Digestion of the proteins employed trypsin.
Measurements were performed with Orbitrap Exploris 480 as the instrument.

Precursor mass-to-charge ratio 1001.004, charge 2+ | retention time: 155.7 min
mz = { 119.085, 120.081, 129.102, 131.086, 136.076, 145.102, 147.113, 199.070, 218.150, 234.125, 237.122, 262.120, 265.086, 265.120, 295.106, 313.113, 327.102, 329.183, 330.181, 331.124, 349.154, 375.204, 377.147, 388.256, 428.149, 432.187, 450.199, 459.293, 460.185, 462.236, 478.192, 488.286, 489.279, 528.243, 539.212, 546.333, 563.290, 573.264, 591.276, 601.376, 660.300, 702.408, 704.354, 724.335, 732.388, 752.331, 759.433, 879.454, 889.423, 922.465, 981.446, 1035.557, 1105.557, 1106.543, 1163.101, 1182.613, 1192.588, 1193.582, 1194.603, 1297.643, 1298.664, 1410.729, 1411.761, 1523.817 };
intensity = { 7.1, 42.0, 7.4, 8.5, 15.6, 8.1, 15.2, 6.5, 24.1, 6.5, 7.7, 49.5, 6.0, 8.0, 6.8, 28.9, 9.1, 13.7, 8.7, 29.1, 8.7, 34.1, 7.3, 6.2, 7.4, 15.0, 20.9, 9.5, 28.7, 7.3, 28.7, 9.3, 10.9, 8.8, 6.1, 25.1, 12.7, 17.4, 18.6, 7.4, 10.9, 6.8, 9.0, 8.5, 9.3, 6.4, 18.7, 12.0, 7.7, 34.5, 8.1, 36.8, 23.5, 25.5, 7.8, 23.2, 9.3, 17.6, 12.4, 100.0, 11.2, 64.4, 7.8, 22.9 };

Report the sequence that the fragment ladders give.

Precursor neutral mass is 1999.993 Da (m/z 1001.004, charge state 2+).

We read the y series from the C-terminus, starting from water plus a proton (19.018):
y1 147.113: +128.095 = K
y2 218.150: +71.037 = A
y4 388.256: +170.106 = a gap, perhaps A + V, or G + L/I
y5 459.293: +71.037 = A
y6 546.333: +87.040 = S
y8 702.408: +156.075 = a gap, perhaps G + V
y9 759.433: +57.025 = G
y10 922.465: +163.032 = M(+31.99)
y11 1035.557: +113.092 = L/I
y12 1182.613: +147.056 = F
y13 1297.643: +115.030 = D
y14 1410.729: +113.086 = L/I
y15 1523.817: +113.088 = L/I
Whole peptide (MH+) minus the last y ion: 477.18 = residues left unassigned

Beginning at a proton (1.007), read the b ions from the N-terminus:
b 331.124: +330.117 = residues left unassigned
b 478.192: +147.068 = F
b 591.276: +113.084 = L/I
b 704.354: +113.078 = L/I

The steps fix <gap 330.117>FLLDFLM(+31.99)G<gap 156.075>SA<gap 170.106>AK, where a mass stands for residues that they leave open. Any L could be I.

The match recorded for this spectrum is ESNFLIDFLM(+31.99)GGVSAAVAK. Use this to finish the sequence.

ESN weighs 330.118, for the gap of 330.117.
GV weighs 156.090, for the gap of 156.075.
AV weighs 170.106, for the gap of 170.106.
The peptide's calculated mass is 1999.992 Da.

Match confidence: high
Fragment matches: 1297.643: y13; 1410.729: y14; 262.120: NF internal; 120.081: F immonium; 1035.557: y11; 922.465: y10; 375.204: NFL internal; 331.124: b3; 313.113: b3-H2O; 478.192: b4; 460.185: b4-H2O; 546.333: y6; 218.150: y2; 1182.613: y12; 1523.817: y15; 450.199: a4; 759.433: y9; 591.276: b5; 573.264: b5-H2O; 147.113: y1; 329.183: VSAA internal; 459.293: y5; 488.286: NFLI internal; 704.354: b6; 129.102: y1-H2O; 462.236: SNFL internal; 377.147: M(+31.99)GGV internal; 702.408: y8; 199.070: b2-H2O; 234.125: NF-CO internal; 388.256: y4; 539.212: DFLM(+31.99) internal